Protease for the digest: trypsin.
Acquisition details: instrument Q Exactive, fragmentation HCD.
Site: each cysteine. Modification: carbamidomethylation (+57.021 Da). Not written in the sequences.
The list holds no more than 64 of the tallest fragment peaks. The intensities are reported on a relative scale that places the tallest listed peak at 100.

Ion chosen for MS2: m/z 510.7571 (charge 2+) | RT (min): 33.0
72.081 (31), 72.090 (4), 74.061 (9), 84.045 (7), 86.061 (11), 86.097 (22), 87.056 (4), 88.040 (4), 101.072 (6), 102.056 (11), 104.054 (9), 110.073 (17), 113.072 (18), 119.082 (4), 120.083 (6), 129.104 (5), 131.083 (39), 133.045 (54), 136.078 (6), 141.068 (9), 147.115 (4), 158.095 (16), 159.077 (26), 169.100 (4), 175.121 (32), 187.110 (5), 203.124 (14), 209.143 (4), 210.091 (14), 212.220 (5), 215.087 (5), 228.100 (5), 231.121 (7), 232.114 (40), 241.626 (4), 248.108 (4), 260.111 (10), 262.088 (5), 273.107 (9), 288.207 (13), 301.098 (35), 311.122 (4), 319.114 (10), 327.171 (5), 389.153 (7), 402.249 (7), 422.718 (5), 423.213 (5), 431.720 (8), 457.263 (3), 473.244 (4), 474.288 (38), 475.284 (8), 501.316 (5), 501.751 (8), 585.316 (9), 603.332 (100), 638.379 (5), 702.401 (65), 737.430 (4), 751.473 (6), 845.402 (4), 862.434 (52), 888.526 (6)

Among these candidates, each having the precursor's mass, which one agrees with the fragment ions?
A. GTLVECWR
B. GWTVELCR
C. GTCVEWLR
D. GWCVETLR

C, namely GTCVEWLR.

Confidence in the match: confident, 99%
Ions assigned: 72.081: imm(V); 74.061: imm(T); 84.045: imm(E-H2O); 86.097: imm(L/I); 102.056: imm(E); 131.083: a_2; 133.045: imm(C(cam)); 141.068: b_2-H2O; 158.095: y_1-NH3; 159.077: b_2; 175.121: y_1; 232.114: internal CV-CO; 260.111: internal CV; 262.088: internal TC; 288.207: y_2; 301.098: b_3-H2O; 319.114: b_3; 389.153: internal CVE; 422.718: y_6-H2O^2; 431.720: y_6^2; 457.263: y_3-NH3; 473.244: y_7-H2O^2; 474.288: y_3; 501.751: precursor-H2O^2; 585.316: y_4-H2O; 603.332: y_4; 702.401: y_5; 845.402: y_6-NH3; 862.434: y_6